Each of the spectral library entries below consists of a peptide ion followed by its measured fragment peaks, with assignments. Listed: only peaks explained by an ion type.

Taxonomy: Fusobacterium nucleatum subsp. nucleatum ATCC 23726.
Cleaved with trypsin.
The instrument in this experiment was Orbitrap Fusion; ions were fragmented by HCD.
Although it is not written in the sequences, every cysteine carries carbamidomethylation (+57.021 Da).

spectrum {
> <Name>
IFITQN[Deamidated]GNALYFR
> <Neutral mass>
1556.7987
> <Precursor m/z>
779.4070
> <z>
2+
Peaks
136.08:4.90 <Imm-Y>
158.09:2.48 <y1-NH3>
175.12:18.42 <y1>
187.14:27.64 <internal IT-CO>
197.13:8.01 <internal IT-H2O>
212.10:3.24 <internal TQ-H2O>
215.14:22.79 <internal IT>
230.11:9.59 <internal TQ>
233.17:100.00 <a2>
261.16:79.93 <b2>
283.14:3.31 <internal YF-CO>
287.10:2.59 <internal N[Deamidated]GN>
305.16:5.59 <y2-NH3>
311.14:2.10 <internal YF>
322.19:10.71 <y2>
325.19:4.58 <internal ITQ-H2O>
343.20:3.88 <internal ITQ>
344.20:4.71 <internal FIT-H2O>
358.14:4.31 <internal N[Deamidated]GNA>
362.21:5.16 <internal FIT>
374.24:4.74 <b3>
457.28:2.64 <b4-H2O>
468.22:5.25 <y3-NH3>
475.29:4.09 <b4>
485.25:19.51 <y3>
598.34:9.94 <y4>
669.37:7.18 <y5>
783.41:5.01 <y6>
840.44:65.48 <y7>
938.44:10.21 <y8-NH3>
955.46:71.24 <y8>
1066.50:15.76 <y9-NH3>
1083.52:26.73 <y9>
1166.56:4.39 <y10-H2O>
1184.57:42.80 <y10>
1297.65:13.38 <y11>
}
Posterior probability: 99%

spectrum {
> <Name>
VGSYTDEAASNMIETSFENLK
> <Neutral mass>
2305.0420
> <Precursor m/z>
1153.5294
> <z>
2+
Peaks
157.10:19.21 <b2>
199.07:12.66 <internal TD-H2O>
200.14:21.00 <internal NL-CO>
201.09:15.56 <internal EA>
202.08:12.84 <internal SN>
207.11:13.38 <internal SF-CO>
215.14:17.33 <internal IE-CO>
216.10:20.61 <internal EN-CO>
217.08:28.20 <internal TD>
223.11:35.67 <internal SY-CO>
226.12:36.84 <b3-H2O>
228.13:25.76 <internal NL>
235.11:15.14 <internal SF>
243.13:21.92 <internal IE>
244.09:31.79 <internal EN>
244.13:38.67 <b3>
245.08:21.28 <internal DE>
247.11:14.61 <internal YT-H2O>
251.10:26.27 <internal SY>
260.20:33.96 <y2>
265.12:16.96 <internal YT>
273.12:13.37 <internal ASN>
277.12:19.23 <internal FE>
316.11:28.15 <internal DEA>
333.12:17.94 <internal SNM>
346.13:19.06 <internal TDE>
357.18:14.66 <internal ENL>
357.21:28.15 <y3-NH3>
364.15:17.04 <internal SFE>
374.24:65.87 <y3>
380.15:16.67 <internal YTD>
389.18:15.99 <b4-H2O>
391.16:49.49 <internal FEN>
409.17:18.32 <internal GSYT>
417.16:19.84 <internal TDEA>
446.21:16.85 <internal SNMI>
478.20:12.65 <internal SFEN>
485.27:22.90 <y4-H2O>
490.23:23.82 <b5-H2O>
503.28:55.32 <y4>
605.26:14.89 <b6-H2O>
623.27:13.99 <b6>
650.35:55.71 <y5>
734.30:17.13 <b7-H2O>
737.39:82.08 <y6>
805.34:18.66 <b8-H2O>
823.35:12.16 <b8>
838.43:100.00 <y7>
949.46:19.24 <y8-H2O>
967.47:93.60 <y8>
1080.56:54.05 <y9>
1211.60:46.61 <y10>
1325.64:34.96 <y11>
1412.68:67.87 <y12>
1466.69:13.32 <y13-NH3>
1483.71:51.42 <y13>
1554.75:34.23 <y14>
1798.83:14.47 <y16>
}
Posterior probability: 99%

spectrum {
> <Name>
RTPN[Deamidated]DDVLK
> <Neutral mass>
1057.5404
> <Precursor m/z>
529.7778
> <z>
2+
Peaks
112.09:4.05 <Imm-R-NH3>
129.10:56.35 <y1-H2O>
130.09:34.16 <y1-NH3>
147.11:53.07 <y1>
241.13:2.46 <b2-NH3>
242.19:4.82 <y2-H2O>
258.16:5.53 <b2>
260.20:25.31 <y2>
359.27:5.70 <y3>
443.14:4.71 <internal PN[Deamidated]DD>
470.24:20.40 <b4>
585.26:12.65 <b5>
682.28:4.04 <b6-H2O>
683.27:6.27 <b6-NH3>
700.29:100.00 <b6>
771.36:8.52 <a7>
782.34:2.84 <b7-NH3>
799.36:39.03 <b7>
884.45:16.03 <a8>
912.44:11.56 <b8>
}
Posterior probability: 98%